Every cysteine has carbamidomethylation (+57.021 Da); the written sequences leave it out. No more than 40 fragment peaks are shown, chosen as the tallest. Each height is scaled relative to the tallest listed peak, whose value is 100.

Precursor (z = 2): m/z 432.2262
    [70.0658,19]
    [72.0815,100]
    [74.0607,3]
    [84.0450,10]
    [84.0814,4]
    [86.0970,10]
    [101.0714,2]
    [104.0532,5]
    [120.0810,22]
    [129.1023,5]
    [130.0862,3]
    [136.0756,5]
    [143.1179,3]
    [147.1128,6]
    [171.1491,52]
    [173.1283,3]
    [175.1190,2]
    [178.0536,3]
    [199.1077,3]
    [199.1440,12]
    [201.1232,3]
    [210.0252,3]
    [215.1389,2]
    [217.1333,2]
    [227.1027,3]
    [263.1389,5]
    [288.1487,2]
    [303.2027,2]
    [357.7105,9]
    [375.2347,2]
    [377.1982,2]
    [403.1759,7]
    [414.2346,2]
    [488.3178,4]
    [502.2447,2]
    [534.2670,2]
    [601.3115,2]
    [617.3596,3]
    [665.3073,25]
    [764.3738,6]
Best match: VVMRDPF
ID confidence: 90%
Calculated mass: 862.4371 Da
Mass error: +0.9 ppm
Source protein: phosphoenolpyruvate carboxykinase (GTP) (PLOB_00004381, A0ABN8QBF0)
Observed mass: 862.438 Da
Termini: one end was not made by the enzyme
Residues whose order the peaks leave open: R4-D5, P6-F7
Assignments: {"y(2)+": 263.1389, "y(4)+": 534.2670, "y(5)+": 665.3073, "y(6)+": 764.3738, "b(2)+": 199.1440, "b(5)+": 601.3115, "a(2)+": 171.1491, "int MR": 288.1487, "int MRD": 403.1759, "int VMRD": 502.2447, "imm P": 70.0658, "imm V": 72.0815, "imm M": 104.0532, "imm F": 120.0810}

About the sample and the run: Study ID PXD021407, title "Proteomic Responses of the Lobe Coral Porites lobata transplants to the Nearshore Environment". The sample is from Porites lobata. Coral host S9 fraction in 6 M urea, centrifuged to remove zooxanthellae; reduced, alkylated, trypsin-digested; nanoLC C18 (5-35% acetonitrile, 90 min) on Q Exactive, top-20 DDA, triplicate injections, QC every 5th injection. Experimental condition: material: coral fragment; extract: host S9 post-mitochondrial protein fraction, tryptic digest. The sample was digested using trypsin. Data were collected with HCD fragmentation on Q Exactive.